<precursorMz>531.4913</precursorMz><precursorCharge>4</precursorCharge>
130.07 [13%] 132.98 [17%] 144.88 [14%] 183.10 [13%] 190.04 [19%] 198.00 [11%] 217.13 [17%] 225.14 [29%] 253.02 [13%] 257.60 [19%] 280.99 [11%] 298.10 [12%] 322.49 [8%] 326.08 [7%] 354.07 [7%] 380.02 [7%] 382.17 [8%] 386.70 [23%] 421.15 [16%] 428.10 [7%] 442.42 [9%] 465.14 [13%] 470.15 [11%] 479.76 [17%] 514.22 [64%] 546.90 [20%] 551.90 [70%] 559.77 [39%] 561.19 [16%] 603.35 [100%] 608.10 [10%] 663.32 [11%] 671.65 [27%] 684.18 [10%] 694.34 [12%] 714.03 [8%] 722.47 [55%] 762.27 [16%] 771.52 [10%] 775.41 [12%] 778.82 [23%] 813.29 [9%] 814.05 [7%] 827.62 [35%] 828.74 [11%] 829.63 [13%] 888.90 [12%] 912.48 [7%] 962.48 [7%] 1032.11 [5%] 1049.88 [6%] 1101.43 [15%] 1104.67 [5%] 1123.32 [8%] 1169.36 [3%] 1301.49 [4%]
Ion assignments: 257.60 (y6^2) | 470.15 (b4) | 479.76 (y9^2) | 514.22 (y6) | 551.90 (y15^3) | 559.77 (y10^2) | 603.35 (y11^2) | 671.65 (y12^2) | 722.47 (y13^2) | 778.82 (y14^2) | 813.29 (y8-NH3) | 827.62 (y15^2) | 1101.43 (y10-NH3)
Peptide call: ATC(cam)HPLTHSC(cam)QC(cam)RPGAGGR
Est. probability: 99%
Molecular formula: C83H135N33O27S3 | Calculated mass: 2121.9367 Da | Error: -0.3 ppm | Cleavages seen: 8 of 18 | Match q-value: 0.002 | Source protein: Laminin alpha 4 (lama4, Q2TJF5) | Taxon: Danio rerio | Observed mass: 2121.936 Da | Residues the ladder does not order: A1-H4, Q11-R13, P14-R19

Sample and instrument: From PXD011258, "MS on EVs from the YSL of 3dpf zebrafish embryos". Organism(s): Danio rerio. The peptides result from digestion with trypsin. How were the spectra acquired? On LTQ Orbitrap, using HCD. Expect fragment mass errors of up to 0.5 m/z.